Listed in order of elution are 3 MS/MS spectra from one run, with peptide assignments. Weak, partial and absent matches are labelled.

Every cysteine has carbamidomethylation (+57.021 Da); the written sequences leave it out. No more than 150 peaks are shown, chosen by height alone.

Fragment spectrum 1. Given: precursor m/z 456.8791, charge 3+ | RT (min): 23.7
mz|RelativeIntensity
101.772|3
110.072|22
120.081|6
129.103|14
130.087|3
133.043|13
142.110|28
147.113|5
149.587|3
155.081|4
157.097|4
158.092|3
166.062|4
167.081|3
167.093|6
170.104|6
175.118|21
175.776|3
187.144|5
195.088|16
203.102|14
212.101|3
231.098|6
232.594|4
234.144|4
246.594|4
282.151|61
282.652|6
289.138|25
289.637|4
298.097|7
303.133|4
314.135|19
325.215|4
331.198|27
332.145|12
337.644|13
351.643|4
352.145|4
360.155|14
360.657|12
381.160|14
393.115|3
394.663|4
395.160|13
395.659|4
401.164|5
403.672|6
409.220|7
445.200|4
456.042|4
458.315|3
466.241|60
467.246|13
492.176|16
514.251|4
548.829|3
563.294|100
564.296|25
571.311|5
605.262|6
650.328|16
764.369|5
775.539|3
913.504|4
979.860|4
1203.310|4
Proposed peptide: GHHCLNSPGSFR
Reliability: firm, 99%
Annotated peaks: 110.07 -> H immonium, 120.08 -> F immonium, 133.04 -> C(cam) immonium, 155.08 -> int. PG, 158.09 -> y1-NH3, 167.09 -> a2, 175.12 -> y1, 195.09 -> b2, 246.59 -> b4^2, 282.15 -> y5^2, 282.65 -> y5^2 13C, 298.10 -> int. HC, 303.13 -> b5^2, 314.14 -> b3-H2O, 332.15 -> b3, 351.64 -> b6-NH3^2, 360.16 -> b6^2, 360.66 -> b6^2 13C, 394.66 -> b7-H2O^2, 395.16 -> b7-NH3^2, 395.66 -> b7-NH3^2 13C, 403.67 -> b7^2, 409.22 -> y3, 466.24 -> y4, 467.25 -> y4 13C, 492.18 -> b4, 563.29 -> y5, 564.30 -> y5 13C, 605.26 -> b5, 650.33 -> y6, 764.37 -> y7

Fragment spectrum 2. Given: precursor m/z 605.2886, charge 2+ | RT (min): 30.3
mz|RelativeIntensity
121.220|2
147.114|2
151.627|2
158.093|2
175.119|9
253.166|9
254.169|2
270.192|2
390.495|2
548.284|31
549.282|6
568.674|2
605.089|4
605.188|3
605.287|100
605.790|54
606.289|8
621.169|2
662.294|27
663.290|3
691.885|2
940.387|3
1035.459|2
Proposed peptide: LRYDPTCER
Reliability: good, 90%
Annotated peaks: 158.09 -> y1-NH3, 175.12 -> y1, 253.17 -> b2-NH3, 254.17 -> b2-NH3 13C, 270.19 -> b2, 548.28 -> b4, 549.28 -> b4 13C, 605.29 -> precursor^2, 605.79 -> precursor^2 13C, 606.29 -> precursor^2 13C2, 662.29 -> y5, 940.39 -> y7, 1035.46 -> b8

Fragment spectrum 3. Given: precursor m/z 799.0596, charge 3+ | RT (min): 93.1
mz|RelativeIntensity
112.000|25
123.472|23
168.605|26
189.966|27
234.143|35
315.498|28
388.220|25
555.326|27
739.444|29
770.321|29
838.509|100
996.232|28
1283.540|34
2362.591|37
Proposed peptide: [-17.0265]-QQNSHGGFSSTQDTVVALHALSK
Reliability: tentative, 60%
Annotated peaks: 234.14 -> y2, 555.33 -> y5, 739.44 -> y7, 770.32 -> b15-H2O^2, 838.51 -> y8

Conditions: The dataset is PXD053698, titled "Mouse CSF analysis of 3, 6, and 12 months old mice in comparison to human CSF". The study's record names Homo sapiens and Mus musculus. The study develops an improved cisterna magna sampling method that yields larger volumes of blood-free cerebrospinal fluid from individual mice. Mouse CSF from wild-type mice at 3, 6 and 12 months, including repeated sampling of the same mice, was profiled by label-free proteomics and compared with human CSF from subjects without neurological disease. 5 µl CSF digested with LysC/trypsin in deoxycholate buffer, reduced/alkylated, STAGE-tip C18 desalted; nanoLC C18 30 cm column, 200 min gradient, Q Exactive top-10 data-dependent acquisition, label-free quantification. The sample: material: cerebrospinal fluid. Proteins were proteolysed with trypsin. Spectra were recorded on Q Exactive using HCD fragmentation.